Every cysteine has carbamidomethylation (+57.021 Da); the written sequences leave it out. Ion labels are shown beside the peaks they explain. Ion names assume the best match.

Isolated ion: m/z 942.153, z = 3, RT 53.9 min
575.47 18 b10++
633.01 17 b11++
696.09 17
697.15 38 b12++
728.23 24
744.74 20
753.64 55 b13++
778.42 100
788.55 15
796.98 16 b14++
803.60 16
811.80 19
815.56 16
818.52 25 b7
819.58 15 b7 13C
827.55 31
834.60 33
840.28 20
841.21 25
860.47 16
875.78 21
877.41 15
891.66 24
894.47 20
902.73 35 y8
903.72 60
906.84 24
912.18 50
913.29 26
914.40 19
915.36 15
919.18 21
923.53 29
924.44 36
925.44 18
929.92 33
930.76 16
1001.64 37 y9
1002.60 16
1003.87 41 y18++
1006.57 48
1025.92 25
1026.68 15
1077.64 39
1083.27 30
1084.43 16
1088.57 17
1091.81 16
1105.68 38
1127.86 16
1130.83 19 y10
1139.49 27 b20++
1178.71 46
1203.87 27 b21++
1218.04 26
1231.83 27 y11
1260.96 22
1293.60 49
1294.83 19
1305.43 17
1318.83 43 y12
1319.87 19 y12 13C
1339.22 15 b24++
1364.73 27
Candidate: DPIHRQAPSFDQLSTEVEILETGIK as its M+1 isotope, 75%; else DPIHRQAPSFDQ[Deamidated]LSTEVEILETGIK, 10%
The extra dalton could be deamidation or an isotope peak.
Source protein: ATP synthase subunit beta (atpD, P37809); Neutral mass: 2823.437 Da (M+1 peak)

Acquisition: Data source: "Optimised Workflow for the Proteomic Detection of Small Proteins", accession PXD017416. Sampled organism(s): Bacillus subtilis subsp. subtilis str. 168. The sample: strain: 168 trp+; material: cells (intracellular proteins); extract: Lys-C digest; method: LTQ Orbitrap Elite, CID. Fragmentation was done with CID. Fragments were measured at unit resolution, so match them within 0.5 m/z.